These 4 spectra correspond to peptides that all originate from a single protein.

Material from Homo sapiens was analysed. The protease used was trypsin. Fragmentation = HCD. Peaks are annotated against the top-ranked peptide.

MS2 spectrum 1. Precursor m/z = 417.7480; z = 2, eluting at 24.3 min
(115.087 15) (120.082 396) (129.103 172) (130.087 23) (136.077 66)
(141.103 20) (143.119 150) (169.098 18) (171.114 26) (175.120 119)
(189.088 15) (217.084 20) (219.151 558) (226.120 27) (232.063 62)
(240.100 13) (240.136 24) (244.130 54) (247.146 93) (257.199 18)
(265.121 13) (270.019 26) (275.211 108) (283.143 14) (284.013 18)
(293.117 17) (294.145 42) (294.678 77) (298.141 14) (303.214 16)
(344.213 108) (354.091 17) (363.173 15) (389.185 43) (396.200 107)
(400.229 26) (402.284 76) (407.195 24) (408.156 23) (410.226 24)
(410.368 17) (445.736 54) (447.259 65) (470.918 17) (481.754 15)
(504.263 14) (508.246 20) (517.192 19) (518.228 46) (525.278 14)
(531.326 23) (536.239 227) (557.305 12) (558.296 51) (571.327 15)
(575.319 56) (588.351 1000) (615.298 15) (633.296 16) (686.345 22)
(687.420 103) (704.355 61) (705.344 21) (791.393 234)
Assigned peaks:
immonium F	120.082
y1	175.120
a2	219.151
b2	247.146
y5²⁺	294.678
y2	303.214
y6²⁺	344.213
y3	402.284
y4	531.326
y5-NH3	571.327
y5	588.351
y6	687.420
Candidate: FVGEVKR
Estimated confidence: 0.99

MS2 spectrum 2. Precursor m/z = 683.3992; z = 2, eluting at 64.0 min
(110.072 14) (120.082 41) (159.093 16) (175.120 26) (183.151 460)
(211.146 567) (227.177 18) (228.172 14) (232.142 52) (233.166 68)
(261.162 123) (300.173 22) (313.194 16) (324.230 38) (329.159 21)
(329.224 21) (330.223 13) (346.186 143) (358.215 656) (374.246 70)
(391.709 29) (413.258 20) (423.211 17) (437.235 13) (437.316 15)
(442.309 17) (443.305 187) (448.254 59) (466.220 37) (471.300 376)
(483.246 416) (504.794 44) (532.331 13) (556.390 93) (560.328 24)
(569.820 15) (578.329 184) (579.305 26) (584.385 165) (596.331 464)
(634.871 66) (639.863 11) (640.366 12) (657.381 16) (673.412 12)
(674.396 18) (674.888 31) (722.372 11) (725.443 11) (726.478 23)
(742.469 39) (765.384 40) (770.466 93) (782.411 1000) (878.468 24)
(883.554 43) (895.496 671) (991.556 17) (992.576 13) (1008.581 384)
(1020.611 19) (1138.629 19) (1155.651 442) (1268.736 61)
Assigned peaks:
immonium H	110.072
immonium F	120.082
immonium W	159.093
y1	175.120
a2	183.151
b2	211.146
LL internal	227.177
y2	232.142
LF-CO internal	233.166
LF internal	261.162
LW internal	300.173
y3-NH3	329.159
a3	330.223
y3	346.186
b3	358.215
LFL internal	374.246
y6²⁺	391.709
LLW internal	413.258
WLH internal	437.235
a4	443.305
y7²⁺	448.254
y4-NH3	466.220
b4	471.300
y4	483.246
y8²⁺	504.794
a5	556.390
FLLW internal	560.328
y9-NH3²⁺	569.820
y9²⁺	578.329
y5-NH3	579.305
b5	584.385
y5	596.331
y10²⁺	634.871
parent-H2O²⁺	674.396
parent-NH3²⁺	674.888
a6	742.469
y6-NH3	765.384
b6	770.466
y6	782.411
y7-NH3	878.468
b7	883.554
y7	895.496
y8-NH3	991.556
y8	1008.581
b8	1020.611
y9-NH3	1138.629
y9	1155.651
y10	1268.736
Candidate: PLFLLWLHNGR
Estimated confidence: 0.99

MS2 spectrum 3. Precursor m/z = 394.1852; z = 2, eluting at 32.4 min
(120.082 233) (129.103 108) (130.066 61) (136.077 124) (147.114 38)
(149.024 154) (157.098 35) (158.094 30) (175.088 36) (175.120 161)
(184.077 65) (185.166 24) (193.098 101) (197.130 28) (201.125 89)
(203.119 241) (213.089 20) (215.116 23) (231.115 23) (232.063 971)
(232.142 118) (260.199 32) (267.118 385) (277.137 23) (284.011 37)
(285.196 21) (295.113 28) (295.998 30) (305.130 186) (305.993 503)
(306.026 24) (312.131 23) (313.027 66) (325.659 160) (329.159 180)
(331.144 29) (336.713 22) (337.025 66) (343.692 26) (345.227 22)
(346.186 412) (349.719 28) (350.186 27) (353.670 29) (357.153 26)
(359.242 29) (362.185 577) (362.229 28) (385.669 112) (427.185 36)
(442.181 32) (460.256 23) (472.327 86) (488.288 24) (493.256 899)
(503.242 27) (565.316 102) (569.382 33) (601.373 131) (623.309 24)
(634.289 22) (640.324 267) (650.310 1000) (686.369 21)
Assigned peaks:
immonium F	120.082
y1-NH3	158.094
y1	175.120
y2-NH3	215.116
b2-CH4SO	231.115
y2	232.142
a2	267.118
b2	295.113
y3-NH3	329.159
y3	346.186
parent-CH4SO²⁺	362.185
parent-NH3²⁺	385.669
b3	442.181
y4	493.256
y5	640.324
Candidate: M[Oxidation]FFNGR
Estimated confidence: 0.99

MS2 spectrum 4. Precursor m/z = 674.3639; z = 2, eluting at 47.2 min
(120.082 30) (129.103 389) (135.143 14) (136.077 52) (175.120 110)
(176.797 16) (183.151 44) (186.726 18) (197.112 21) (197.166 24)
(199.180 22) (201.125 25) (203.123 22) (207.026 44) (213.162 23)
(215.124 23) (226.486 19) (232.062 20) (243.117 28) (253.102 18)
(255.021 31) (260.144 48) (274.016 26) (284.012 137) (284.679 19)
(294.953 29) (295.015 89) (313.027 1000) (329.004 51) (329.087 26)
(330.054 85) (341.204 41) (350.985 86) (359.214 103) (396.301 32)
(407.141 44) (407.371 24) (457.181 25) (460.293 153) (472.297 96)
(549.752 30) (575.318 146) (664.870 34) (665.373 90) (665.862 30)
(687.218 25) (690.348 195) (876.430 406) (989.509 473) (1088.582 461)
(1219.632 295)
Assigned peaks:
y1	175.120
VL internal	213.162
b2-NH3	243.117
b2	260.144
b3-H2O	341.204
b3	359.214
y4	460.293
b4	472.297
y5	575.318
y6	690.348
y7	876.430
y8	989.509
y9	1088.582
y10	1219.632
Candidate: KMVLWN[Deamidated]DSVVR
Estimated confidence: 0.99

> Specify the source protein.
V-type proton ATPase 116 kDa subunit a 2 (ATP6V0A2, Q9Y487).

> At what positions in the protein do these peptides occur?
FVGEVKR (51-57), MFFNGR (446-451), KMVLWNDSVVR (500-510), PLFLLWLHNGR (668-678).

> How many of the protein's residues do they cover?
They account for 35 of the protein's 856 residues (4%).